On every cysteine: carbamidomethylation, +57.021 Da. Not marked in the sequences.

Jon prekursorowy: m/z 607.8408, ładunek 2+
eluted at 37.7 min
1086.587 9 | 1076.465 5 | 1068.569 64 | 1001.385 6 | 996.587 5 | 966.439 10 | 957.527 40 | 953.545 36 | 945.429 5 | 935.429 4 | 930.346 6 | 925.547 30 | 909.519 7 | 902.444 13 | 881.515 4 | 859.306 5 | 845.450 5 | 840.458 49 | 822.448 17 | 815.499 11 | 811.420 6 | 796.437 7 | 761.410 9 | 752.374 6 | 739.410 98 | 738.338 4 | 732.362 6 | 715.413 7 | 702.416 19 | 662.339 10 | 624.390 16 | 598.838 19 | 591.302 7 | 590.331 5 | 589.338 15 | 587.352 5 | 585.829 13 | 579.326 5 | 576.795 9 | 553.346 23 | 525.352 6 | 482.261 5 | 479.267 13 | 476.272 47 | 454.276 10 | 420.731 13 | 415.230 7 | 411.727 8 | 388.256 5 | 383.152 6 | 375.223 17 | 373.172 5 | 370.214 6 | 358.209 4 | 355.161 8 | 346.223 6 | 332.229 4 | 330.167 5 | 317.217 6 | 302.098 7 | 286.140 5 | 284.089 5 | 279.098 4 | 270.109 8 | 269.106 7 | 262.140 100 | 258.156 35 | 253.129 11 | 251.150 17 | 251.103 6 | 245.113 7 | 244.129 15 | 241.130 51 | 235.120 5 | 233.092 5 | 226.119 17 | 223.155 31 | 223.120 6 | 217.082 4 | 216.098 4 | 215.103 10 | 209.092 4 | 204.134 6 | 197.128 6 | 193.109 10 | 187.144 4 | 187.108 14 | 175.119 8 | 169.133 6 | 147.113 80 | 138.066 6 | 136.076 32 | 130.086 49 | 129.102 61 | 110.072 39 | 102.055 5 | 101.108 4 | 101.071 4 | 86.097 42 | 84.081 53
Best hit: TRPVVADTLDK
Estimated probability: 99%
PTMs: none; Intensity explained: 66%; Cleavages seen: 8 of 10; From protein: Peptidase, M16 family (PBR_0432, D8DUF2); Species: Segatella baroniae; Precursor neutral mass: 1213.667 Da
Fragment annotation:
imm K-NH3: 84.08
imm L/I: 86.10
imm K: 101.11
y1-H2O: 129.10
y1-NH3: 130.09
y1: 147.11
int PV-CO: 169.13
int PV: 197.13
int DT: 217.08
b2-NH3: 241.13
y2-H2O: 244.13
y2-NH3: 245.11
b2: 258.16
y2: 262.14
int VAD: 286.14
int DTL: 330.17
y3: 375.22
b8-H2O 2+: 411.73
b8 2+: 420.73
b4: 454.28
y4: 476.27
y9 2+: 479.27
int PVVAD: 482.26
a5: 525.35
b5: 553.35
y5: 591.30
precursor-H2O 2+: 598.84
b6: 624.39
y6: 662.34
b7: 739.41
y7: 761.41
b8-H2O: 822.45
b8: 840.46
a9: 925.55
b9: 953.55
y9: 957.53
b10: 1068.57
Another precursor seems to contribute: EGDVIIAADGKK [z=2] - b3 302.10, y3 332.23, y7 702.42, y8 815.50

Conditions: Taxonomy: Segatella baroniae B14. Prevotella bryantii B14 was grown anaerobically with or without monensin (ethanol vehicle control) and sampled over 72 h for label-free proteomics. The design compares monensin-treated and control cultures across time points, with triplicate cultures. Sample details: strain: B14; material: cells; medium: M2-B. The enzyme used for digestion was trypsin. The spectra come from Q Exactive HF, and fragmentation was by HCD.